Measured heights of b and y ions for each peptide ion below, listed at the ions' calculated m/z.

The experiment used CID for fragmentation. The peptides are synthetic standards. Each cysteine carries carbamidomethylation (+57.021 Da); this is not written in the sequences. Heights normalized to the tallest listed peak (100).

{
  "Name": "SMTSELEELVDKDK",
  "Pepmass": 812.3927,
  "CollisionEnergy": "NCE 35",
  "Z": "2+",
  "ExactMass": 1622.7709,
  "data": [[703.357, 100.0, "y12²⁺"], [975.499, 69.6, "y8"], [1088.583, 67.7, "y9"], [846.457, 45.9, "y7"], [390.235, 40.2, "y3"], [717.414, 37.4, "y6"], [505.262, 36.6, "y4"], [652.833, 34.6, "y11²⁺"], [604.330, 32.5, "y5"], [1405.706, 26.5, "y12"], [1304.658, 26.0, "y11"], [1217.626, 21.9, "y10"], [1119.524, 20.8, "b10"], [1477.673, 18.7, "b13"], [1020.455, 18.1, "b9"], [1234.551, 17.1, "b11"], [262.140, 12.3, "y2"], [907.371, 11.6, "b8"], [649.286, 8.6, "b6"], [778.329, 6.7, "b7"], [681.826, 6.3, "b12²⁺"], [320.127, 5.7, "b3"], [536.202, 5.2, "b5"], [609.317, 4.7, "y10²⁺"], [1362.646, 4.1, "b12"], [739.340, 3.5, "b13²⁺"], [488.253, 3.0, "y8²⁺"], [407.159, 2.5, "b4"]]
}

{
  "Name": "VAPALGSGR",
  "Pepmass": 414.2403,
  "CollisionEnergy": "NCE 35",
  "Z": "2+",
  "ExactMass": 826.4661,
  "data": [[329.188, 100.0, "y7²⁺"], [657.368, 9.2, "y7"], [376.194, 7.8, "y4"], [452.287, 6.7, "b5"], [171.113, 3.4, "b2"], [232.140, 2.4, "y2"], [509.308, 1.3, "b6"], [489.278, 1.2, "y5"], [596.340, 1.2, "b7"], [339.203, 1.2, "b4"], [319.172, 0.9, "y3"], [364.706, 0.9, "y8²⁺"], [560.315, 0.6, "y6"], [268.166, 0.5, "b3"], [175.119, 0.3, "y1"], [653.362, 0.1, "b8"], [245.143, 0.1, "y5²⁺"], [728.405, 0.1, "y8"], [280.661, 0.1, "y6²⁺"]]
}

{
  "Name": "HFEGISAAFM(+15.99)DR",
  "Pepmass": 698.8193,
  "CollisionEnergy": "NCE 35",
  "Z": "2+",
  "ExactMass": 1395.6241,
  "data": [[1112.504, 100.0, "y10"], [813.356, 78.4, "y7"], [813.389, 78.4, "b8"], [983.461, 51.4, "y9"], [584.250, 49.6, "y4"], [584.283, 49.6, "b5"], [285.135, 47.9, "b2"], [1259.573, 23.4, "y11"], [655.287, 17.5, "y5"], [726.324, 14.8, "y6"], [671.315, 12.7, "b6"], [630.290, 9.0, "y11²⁺"], [414.177, 8.8, "b3"], [1222.520, 8.5, "b11"], [742.352, 8.2, "b7"], [926.440, 7.4, "y8"], [471.199, 4.7, "b4"], [960.457, 4.6, "b9"], [437.181, 4.3, "y3"], [1107.493, 2.5, "b10"], [290.146, 1.9, "y2"], [611.763, 1.1, "b11²⁺"], [336.161, 0.9, "b6²⁺"], [407.182, 0.7, "y7²⁺"], [407.198, 0.7, "b8²⁺"], [554.250, 0.6, "b10²⁺"], [480.732, 0.5, "b9²⁺"], [492.234, 0.3, "y9²⁺"], [463.724, 0.1, "y8²⁺"]]
}

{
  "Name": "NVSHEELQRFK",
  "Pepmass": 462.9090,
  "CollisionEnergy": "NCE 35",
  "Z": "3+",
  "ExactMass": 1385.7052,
  "data": [[587.304, 100.0, "y9²⁺"], [450.282, 33.6, "y3"], [543.788, 13.8, "y8²⁺"], [636.838, 11.9, "y10²⁺"], [578.341, 8.9, "y4"], [567.252, 7.0, "b5"], [346.216, 6.8, "y5²⁺"], [214.119, 6.7, "b2"], [438.210, 4.5, "b4"], [410.737, 3.3, "y6²⁺"], [620.807, 2.6, "b10²⁺"], [696.295, 2.3, "b6"], [547.273, 2.2, "b9²⁺"], [475.259, 2.2, "y7²⁺"], [405.193, 1.5, "b7²⁺"], [949.510, 1.1, "y7"], [294.181, 1.0, "y2"], [147.113, 1.0, "y1"], [284.130, 0.9, "b5²⁺"], [301.151, 0.8, "b3"], [691.425, 0.8, "y5"], [348.651, 0.7, "b6²⁺"], [469.222, 0.7, "b8²⁺"], [820.468, 0.6, "y6"], [809.379, 0.3, "b7"], [937.437, 0.1, "b8"]]
}

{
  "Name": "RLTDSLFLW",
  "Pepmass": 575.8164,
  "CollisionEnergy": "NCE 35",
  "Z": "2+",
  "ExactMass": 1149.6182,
  "data": [[946.536, 100.0, "b8"], [833.452, 73.6, "b7"], [318.181, 41.4, "y2"], [205.097, 35.5, "y1"], [473.771, 29.2, "b8²⁺"], [686.383, 14.4, "b6"], [465.250, 12.2, "y3"], [417.229, 6.7, "b7²⁺"], [486.267, 1.6, "b4"], [371.240, 1.3, "b3"], [665.366, 0.6, "y5"], [881.440, 0.6, "y7"], [270.192, 0.3, "b2"], [780.393, 0.3, "y6"], [287.153, 0.1, "b5²⁺"]]
}

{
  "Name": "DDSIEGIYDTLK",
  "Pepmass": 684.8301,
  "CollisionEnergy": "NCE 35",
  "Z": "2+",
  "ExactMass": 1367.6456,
  "data": [[938.483, 100.0, "y8"], [809.440, 99.7, "y7"], [639.335, 81.7, "y5"], [560.220, 31.9, "b5"], [730.325, 30.3, "b7"], [476.271, 22.9, "y4"], [431.177, 12.1, "b4"], [318.093, 12.1, "b3"], [893.389, 11.7, "b8"], [752.419, 10.5, "y6"], [1051.567, 9.9, "y9"], [1138.599, 9.4, "y10"], [569.803, 6.4, "y10²⁺"], [617.241, 6.1, "b6"], [361.245, 4.9, "y3"], [231.061, 4.7, "b2"], [1222.547, 3.9, "b11"], [1008.416, 3.5, "b9"], [1109.463, 2.9, "b10"], [526.287, 2.5, "y9²⁺"], [260.197, 1.7, "y2"], [469.745, 1.6, "y8²⁺"], [405.224, 0.5, "y7²⁺"], [376.713, 0.3, "y6²⁺"], [1253.626, 0.2, "y11"]]
}

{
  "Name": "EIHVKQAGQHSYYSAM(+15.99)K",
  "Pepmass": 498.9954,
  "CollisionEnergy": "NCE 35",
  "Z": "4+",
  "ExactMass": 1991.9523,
  "data": [[615.281, 100.0, "y5"], [584.283, 75.9, "y15³⁺"], [629.780, 56.6, "y11²⁺"], [594.261, 39.5, "y10²⁺"], [433.192, 37.4, "y7²⁺"], [616.290, 36.8, "b16³⁺"], [452.217, 36.1, "y4"], [462.875, 32.9, "y12³⁺"], [564.799, 29.3, "b10²⁺"], [778.344, 28.1, "y6"], [460.234, 22.7, "b12³⁺"], [505.573, 18.2, "y13³⁺"], [865.376, 11.0, "y7"], [405.879, 10.9, "b11³⁺"], [608.315, 10.0, "b11²⁺"], [380.193, 9.8, "b3"], [607.356, 8.9, "b5"], [365.185, 8.4, "y3"], [420.189, 8.4, "y11³⁺"], [396.510, 8.2, "y10³⁺"], [376.868, 7.9, "b10³⁺"], [432.240, 7.6, "b8²⁺"], [389.676, 7.3, "y6²⁺"], [308.144, 4.2, "y5²⁺"], [294.148, 3.7, "y2"], [567.278, 3.6, "b15³⁺"], [377.503, 3.4, "y9³⁺"], [403.730, 2.6, "b7²⁺"], [243.134, 2.6, "b2"], [850.413, 2.4, "b15²⁺"], [368.211, 2.2, "b6²⁺"], [757.856, 2.0, "y13²⁺"], [331.182, 1.9, "b9³⁺"], [771.378, 1.8, "b13²⁺"], [147.113, 1.8, "y1"], [147.578, 1.8, "y2²⁺"], [501.721, 1.5, "y8²⁺"], [240.134, 1.4, "b4²⁺"], [735.415, 1.2, "b6"], [304.182, 1.1, "b5²⁺"], [288.496, 1.1, "b8³⁺"], [807.391, 1.0, "y14²⁺"], [863.473, 0.9, "b8"], [269.489, 0.9, "b7³⁺"], [183.096, 0.7, "y3²⁺"], [1002.435, 0.7, "y8"], [875.920, 0.2, "y15²⁺"], [203.124, 0.1, "b5³⁺"], [991.532, 0.1, "b9"], [923.931, 0.1, "b16²⁺"], [496.270, 0.1, "b9²⁺"]]
}

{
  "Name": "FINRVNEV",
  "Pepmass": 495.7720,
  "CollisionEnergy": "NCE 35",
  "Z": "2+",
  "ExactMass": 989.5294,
  "data": [[422.238, 100.0, "y7²⁺"], [437.233, 33.8, "b7²⁺"], [730.384, 20.4, "y6"], [372.711, 13.5, "b6²⁺"], [744.415, 9.8, "b6"], [630.372, 7.5, "b5"], [261.160, 7.2, "b2"], [843.468, 5.9, "y7"], [873.458, 5.6, "b7"], [531.304, 4.3, "b4"], [315.690, 3.4, "b5²⁺"], [361.172, 2.8, "y3"], [460.240, 2.4, "y4"], [375.203, 2.0, "b3"], [247.129, 1.5, "y2"], [616.341, 1.4, "y5"], [365.696, 0.5, "y6²⁺"], [266.156, 0.1, "b4²⁺"]]
}

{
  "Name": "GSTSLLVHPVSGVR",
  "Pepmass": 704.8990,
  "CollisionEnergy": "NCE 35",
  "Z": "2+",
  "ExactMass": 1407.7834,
  "data": [[751.421, 100.0, "y7"], [614.362, 75.9, "y6"], [850.489, 49.8, "y8"], [795.436, 34.9, "b8"], [963.573, 28.7, "y9"], [658.377, 7.2, "b7"], [559.309, 6.0, "b6"], [418.241, 5.4, "y4"], [632.872, 5.2, "y12²⁺"], [482.290, 4.2, "y9²⁺"], [1234.679, 3.4, "b13"], [991.557, 3.3, "b10"], [1076.657, 3.1, "y10"], [582.348, 3.1, "y11²⁺"], [538.832, 2.9, "y10²⁺"], [376.214, 2.7, "y7²⁺"], [496.282, 2.7, "b10²⁺"], [446.225, 2.6, "b5"], [517.309, 2.3, "y5"], [1078.589, 1.7, "b11"], [539.798, 1.7, "b11²⁺"], [331.209, 1.7, "y3"], [676.388, 1.6, "y13²⁺"], [1163.690, 1.4, "y11"], [425.748, 1.0, "y8²⁺"], [892.489, 0.8, "b9"], [333.140, 0.6, "b4"], [1135.611, 0.4, "b12"], [246.108, 0.3, "b3"], [617.843, 0.3, "b13²⁺"], [274.187, 0.3, "y2"], [398.222, 0.2, "b8²⁺"], [568.309, 0.2, "b12²⁺"], [1264.737, 0.1, "y12"], [1351.769, 0.1, "y13"]]
}